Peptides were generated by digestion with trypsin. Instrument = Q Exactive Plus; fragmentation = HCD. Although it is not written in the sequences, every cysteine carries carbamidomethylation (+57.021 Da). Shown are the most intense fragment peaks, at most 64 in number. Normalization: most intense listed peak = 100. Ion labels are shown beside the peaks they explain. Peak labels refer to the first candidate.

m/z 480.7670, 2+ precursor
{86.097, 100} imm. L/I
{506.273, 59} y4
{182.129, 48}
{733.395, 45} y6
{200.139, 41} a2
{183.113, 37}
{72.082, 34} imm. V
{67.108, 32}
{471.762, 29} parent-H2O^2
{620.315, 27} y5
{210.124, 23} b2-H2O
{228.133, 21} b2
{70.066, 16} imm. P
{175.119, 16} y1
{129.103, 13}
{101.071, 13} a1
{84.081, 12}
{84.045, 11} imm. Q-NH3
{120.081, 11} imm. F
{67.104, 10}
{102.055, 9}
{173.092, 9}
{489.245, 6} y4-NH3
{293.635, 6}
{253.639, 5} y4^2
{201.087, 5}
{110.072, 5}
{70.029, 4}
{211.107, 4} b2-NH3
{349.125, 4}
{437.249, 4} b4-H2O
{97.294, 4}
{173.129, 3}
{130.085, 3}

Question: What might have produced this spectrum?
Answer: QVLNPSFR - 99%

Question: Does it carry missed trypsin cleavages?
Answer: None were missed.

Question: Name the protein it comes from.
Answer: Large ribosomal subunit assembly factor BipA (bipA, A0A0H3C6J8), residues 596 to 603.

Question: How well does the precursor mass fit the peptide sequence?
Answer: Calc. m/z 480.7667, error +0.6 ppm.